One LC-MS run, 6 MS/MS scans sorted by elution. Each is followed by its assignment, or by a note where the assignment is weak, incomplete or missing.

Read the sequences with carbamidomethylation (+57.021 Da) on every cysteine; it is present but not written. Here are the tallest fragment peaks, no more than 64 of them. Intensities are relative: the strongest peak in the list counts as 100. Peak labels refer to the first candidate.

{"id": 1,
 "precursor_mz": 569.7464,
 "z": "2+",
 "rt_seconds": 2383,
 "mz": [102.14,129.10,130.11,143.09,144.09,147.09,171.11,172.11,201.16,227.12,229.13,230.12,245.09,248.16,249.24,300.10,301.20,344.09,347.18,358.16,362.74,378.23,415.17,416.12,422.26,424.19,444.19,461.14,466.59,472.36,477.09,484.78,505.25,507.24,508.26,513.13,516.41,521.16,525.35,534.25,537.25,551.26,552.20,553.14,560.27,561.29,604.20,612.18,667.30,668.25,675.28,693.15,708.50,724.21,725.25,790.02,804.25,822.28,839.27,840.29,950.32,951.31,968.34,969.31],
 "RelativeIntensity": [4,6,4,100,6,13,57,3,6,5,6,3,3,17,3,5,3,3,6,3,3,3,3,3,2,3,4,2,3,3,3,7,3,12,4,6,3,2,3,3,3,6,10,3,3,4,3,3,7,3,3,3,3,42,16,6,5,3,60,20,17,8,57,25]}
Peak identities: 147.09 [y1], 248.16 [y2], 347.18 [y3], 507.24 [y4], 667.30 [y5], 724.21 [y6], 839.27 [y7], 968.34 [y8], 171.11 [b2], 300.10 [b3], 415.17 [b4], 129.10 [y1-H2O], 822.28 [y7-NH3], 950.32 [y8-H2O], 143.09 [a2], 444.19 [a5], 604.20 [a6], 508.26 [y4 isotope], 668.25 [y5 isotope], 725.25 [y6 isotope], 840.29 [y7 isotope], 969.31 [y8 isotope]
Proposed sequence: AVEN(deam)GCCVTK
Assignment confidence: very strong
Matched intensity: 75%
From protein: DNA (cytosine-5)-methyltransferase 3A (Dnmt3a, O88508)

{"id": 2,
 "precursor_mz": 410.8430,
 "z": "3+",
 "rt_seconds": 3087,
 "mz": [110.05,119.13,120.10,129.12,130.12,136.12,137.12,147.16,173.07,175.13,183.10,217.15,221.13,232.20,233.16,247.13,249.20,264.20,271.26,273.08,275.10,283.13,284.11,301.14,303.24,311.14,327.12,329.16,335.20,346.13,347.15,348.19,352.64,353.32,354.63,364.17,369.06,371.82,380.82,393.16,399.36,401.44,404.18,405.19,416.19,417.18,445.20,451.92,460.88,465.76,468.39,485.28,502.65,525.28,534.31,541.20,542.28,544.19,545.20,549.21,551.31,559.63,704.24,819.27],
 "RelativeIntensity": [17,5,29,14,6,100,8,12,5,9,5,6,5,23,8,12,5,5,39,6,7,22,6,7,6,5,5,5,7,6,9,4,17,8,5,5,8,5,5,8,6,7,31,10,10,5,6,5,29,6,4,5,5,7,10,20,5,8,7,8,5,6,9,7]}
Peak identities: 175.13 [y1], 232.20 [y2], 347.15 [y3], 404.18 [y4], 541.20 [y5], 271.26 [y5++], 704.24 [y6], 352.64 [y6++], 819.27 [y7], 460.88 [y8++], 534.31 [y9++], 311.14 [b2], 329.16 [y3-H2O], 283.13 [a2], 110.05 [immonium H], 120.10 [immonium F], 136.12 [immonium Y], 405.19 [y4 isotope], 542.28 [y5 isotope]
Proposed sequence: YFTDYHGN(deam)GR
Assignment confidence: strong
Matched intensity: 57%

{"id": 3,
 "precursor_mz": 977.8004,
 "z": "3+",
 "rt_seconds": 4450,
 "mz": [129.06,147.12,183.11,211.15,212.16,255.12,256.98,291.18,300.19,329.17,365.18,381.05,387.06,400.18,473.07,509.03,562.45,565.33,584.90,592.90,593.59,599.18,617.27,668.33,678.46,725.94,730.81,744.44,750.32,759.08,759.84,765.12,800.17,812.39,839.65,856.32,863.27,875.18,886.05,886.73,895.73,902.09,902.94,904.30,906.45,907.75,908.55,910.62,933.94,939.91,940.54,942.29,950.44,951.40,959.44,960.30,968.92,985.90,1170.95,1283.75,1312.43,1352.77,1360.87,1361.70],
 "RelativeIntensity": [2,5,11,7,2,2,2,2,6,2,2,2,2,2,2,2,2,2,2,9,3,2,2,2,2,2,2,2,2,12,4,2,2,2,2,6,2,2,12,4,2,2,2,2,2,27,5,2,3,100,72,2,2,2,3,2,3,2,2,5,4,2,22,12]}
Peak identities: 300.19 [y6++], 592.90 [y13++], 886.05 [y19++], 950.44 [y20++], 1283.75 [y28++], 856.32 [y28+++], 1312.43 [y29++], 1360.87 [y30++], 907.75 [y30+++], 939.91 [y31+++], 211.15 [b2], 255.12 [y2-NH3], 183.11 [a2]
Proposed sequence: LPPGPEGAAGLAEPESTGDAAGGEAEGGRGPR isolated at M+1
Assignment confidence: strong
Matched intensity: 51%
From protein: Mitogen-activated protein kinase kinase kinase 15 (Map3k15, A2AQW0)

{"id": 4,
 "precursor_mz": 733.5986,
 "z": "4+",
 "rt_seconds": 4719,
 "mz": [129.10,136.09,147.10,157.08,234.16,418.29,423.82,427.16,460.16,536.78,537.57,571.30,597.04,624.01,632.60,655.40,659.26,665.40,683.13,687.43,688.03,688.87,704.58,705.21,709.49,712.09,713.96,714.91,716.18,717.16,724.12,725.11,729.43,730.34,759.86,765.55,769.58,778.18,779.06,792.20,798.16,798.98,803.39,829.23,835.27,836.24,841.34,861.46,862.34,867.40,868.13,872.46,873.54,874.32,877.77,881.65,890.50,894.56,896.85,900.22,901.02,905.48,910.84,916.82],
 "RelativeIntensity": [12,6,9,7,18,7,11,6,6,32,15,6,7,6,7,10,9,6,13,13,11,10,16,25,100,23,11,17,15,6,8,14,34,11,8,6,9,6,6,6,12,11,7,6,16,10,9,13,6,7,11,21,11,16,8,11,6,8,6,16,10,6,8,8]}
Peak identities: 147.10 [y1], 234.16 [y2], 460.16 [y4], 423.82 [y7++], 536.78 [y9++], 798.16 [y21+++], 427.16 [b4], 418.29 [b8++], 129.10 [y1-H2O], 665.40 [y12-H3PO4++], 881.65 [b17-H3PO4++], 835.27 [b8 or y14++], 709.49 [precursor-H3PO4++++]
Proposed sequence: SPQNLSHAVEEALKTSS(ph)PETREPESK
Assignment confidence: moderate
Competing matches: SPQNLSHAVEEALKTS(ph)SPETREPESK, very weak; SPQNLSHAVEEALKT(ph)SSPETREPESK, very weak
From protein: Symplekin (Sympk, Q80X82)

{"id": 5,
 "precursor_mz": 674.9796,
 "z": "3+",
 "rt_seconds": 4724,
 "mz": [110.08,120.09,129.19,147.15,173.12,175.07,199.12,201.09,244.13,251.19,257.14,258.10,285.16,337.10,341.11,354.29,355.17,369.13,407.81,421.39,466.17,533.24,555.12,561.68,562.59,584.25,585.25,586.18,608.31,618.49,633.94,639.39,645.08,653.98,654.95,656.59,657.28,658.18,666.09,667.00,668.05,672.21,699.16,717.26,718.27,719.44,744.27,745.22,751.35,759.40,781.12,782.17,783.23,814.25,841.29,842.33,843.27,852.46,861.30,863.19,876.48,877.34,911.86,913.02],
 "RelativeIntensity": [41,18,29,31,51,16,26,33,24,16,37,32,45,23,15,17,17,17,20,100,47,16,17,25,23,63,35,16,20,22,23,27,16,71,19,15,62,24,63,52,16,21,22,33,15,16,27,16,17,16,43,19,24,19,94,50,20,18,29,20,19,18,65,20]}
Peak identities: 147.15 [y1], 244.13 [y2], 584.25 [y5], 744.27 [y6], 841.29 [y7], 421.39 [y7++], 653.98 [y12++], 717.26 [b8], 814.25 [b9], 355.17 [y3-NH3], 718.27 [b8 isotope], 745.22 [y6 isotope], 842.33 [y7 isotope]
Proposed sequence: AAN(deam)GMASLPPAAEPCPDQPK
Assignment confidence: moderate

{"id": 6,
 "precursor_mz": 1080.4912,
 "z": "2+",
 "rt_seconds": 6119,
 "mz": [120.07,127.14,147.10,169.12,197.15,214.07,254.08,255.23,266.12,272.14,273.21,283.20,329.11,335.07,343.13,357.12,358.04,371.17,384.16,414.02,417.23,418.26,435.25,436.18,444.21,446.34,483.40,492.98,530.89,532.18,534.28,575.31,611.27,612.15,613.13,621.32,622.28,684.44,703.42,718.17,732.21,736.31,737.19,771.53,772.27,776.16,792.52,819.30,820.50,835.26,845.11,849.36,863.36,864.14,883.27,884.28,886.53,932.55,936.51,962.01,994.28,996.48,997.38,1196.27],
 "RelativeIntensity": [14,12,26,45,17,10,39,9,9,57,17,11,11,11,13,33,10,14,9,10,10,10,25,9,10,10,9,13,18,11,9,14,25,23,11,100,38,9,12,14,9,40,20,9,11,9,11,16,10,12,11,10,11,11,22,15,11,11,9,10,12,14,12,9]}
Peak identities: 435.25 [y3], 534.28 [y4], 621.32 [y5], 736.31 [y6], 883.27 [y7], 996.48 [y8], 371.17 [b4], 732.21 [b8], 863.36 [b9], 417.23 [y3-H2O], 147.10 [a2], 343.13 [a4], 835.26 [a9], 254.08 [b3-H2O or y2-H2O], 272.14 [y2 or b3], 436.18 [y3 isotope], 622.28 [y5 isotope], 737.19 [y6 isotope], 884.28 [y7 isotope]
Proposed sequence: SSPVCGSGMTSLLM(ox)N(deam)SVYPR
Assignment confidence: very strong
Matched intensity: 45%
From protein: Peroxidasin homolog (Pxdn, Q3UQ28)

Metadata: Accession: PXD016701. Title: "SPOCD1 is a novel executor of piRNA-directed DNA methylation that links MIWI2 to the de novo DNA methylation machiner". Species sampled: Mus musculus. The study asks how the piRNA-guided protein MIWI2 directs de novo DNA methylation of young transposable elements in male foetal germ cells. Anti-HA affinity purifications from foetal testes of mice carrying HA-tagged SPOCD1 were compared with the same purification from wild-type testes to find SPOCD1-associated proteins, with lysates treated with benzonase. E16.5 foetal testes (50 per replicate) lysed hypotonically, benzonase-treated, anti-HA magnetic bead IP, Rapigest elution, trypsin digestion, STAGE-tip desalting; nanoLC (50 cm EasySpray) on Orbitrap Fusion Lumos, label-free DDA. Recorded for this sample: material: foetal testis; time: embryonic day 16.5; genotype: Spocd1 HA-tagged (Spocd1HA/+); treatment: benzonase; extract: anti-HA immunoprecipitation. For digestion, trypsin was used. The instrument in this experiment was Orbitrap Fusion Lumos; ions were fragmented by HCD. Low-resolution MS/MS; allow 0.5 m/z on fragment masses.